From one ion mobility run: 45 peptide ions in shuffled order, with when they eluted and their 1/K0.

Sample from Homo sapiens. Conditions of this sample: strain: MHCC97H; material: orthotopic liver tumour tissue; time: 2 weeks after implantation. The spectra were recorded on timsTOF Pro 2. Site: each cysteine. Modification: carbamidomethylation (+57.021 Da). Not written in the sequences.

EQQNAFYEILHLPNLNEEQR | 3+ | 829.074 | 54.2 min | 1.023
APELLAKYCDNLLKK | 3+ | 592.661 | 35.8 min | 0.840
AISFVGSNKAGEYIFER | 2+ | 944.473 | 48.1 min | 1.164
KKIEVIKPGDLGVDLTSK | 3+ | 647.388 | 32.6 min | 0.885
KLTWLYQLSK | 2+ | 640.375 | 40.9 min | 0.970
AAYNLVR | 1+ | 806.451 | 19.3 min | 1.309
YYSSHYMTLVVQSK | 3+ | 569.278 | 31.6 min | 0.849
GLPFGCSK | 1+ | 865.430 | 24.8 min | 1.316
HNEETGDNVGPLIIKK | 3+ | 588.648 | 24.2 min | 0.864
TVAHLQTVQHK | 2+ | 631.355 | 8.6 min | 0.957
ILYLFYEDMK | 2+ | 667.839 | 52.3 min | 0.984
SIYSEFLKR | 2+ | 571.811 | 34.4 min | 0.906
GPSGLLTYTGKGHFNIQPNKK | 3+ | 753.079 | 28.3 min | 0.973
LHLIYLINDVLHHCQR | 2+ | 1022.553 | 51.1 min | 1.260
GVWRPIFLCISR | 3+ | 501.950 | 49.6 min | 0.779
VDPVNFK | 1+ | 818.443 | 21.4 min | 1.323
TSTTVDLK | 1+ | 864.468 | 13.7 min | 1.310
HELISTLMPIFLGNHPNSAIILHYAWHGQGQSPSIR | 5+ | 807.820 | 54.3 min | 1.010
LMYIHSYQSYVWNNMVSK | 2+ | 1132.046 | 46.2 min | 1.287
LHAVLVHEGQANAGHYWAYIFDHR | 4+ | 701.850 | 40.9 min | 0.932
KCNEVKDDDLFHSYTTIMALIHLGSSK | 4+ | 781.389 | 55.5 min | 0.997
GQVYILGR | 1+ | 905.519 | 28.0 min | 1.323
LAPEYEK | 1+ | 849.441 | 11.9 min | 1.305
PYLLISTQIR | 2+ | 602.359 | 44.5 min | 0.930
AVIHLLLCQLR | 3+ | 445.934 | 45.2 min | 0.766
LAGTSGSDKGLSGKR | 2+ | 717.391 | 8.3 min | 1.039
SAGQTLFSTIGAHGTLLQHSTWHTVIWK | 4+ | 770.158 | 49.6 min | 0.992
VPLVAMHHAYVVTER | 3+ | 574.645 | 26.9 min | 0.924
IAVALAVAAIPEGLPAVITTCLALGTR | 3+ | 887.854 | 59.0 min | 1.151
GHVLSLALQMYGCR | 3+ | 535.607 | 41.8 min | 0.817
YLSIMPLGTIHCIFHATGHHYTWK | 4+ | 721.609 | 48.3 min | 0.991
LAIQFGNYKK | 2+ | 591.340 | 30.4 min | 0.937
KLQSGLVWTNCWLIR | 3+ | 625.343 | 51.0 min | 0.845
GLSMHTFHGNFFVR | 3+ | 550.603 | 35.8 min | 0.853
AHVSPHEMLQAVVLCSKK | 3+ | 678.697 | 31.7 min | 0.945
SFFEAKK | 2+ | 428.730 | 16.6 min | 0.776
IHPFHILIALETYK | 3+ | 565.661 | 49.1 min | 0.851
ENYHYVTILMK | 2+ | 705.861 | 35.9 min | 1.032
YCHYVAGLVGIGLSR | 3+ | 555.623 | 41.5 min | 0.880
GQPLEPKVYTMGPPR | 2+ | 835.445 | 28.8 min | 1.115
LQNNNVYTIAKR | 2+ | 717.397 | 18.0 min | 0.997
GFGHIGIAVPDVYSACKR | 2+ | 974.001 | 38.9 min | 1.177
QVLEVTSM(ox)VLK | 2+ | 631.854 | 38.0 min | 0.934
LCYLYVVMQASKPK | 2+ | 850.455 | 46.5 min | 1.179
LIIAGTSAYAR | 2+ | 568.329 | 29.2 min | 0.907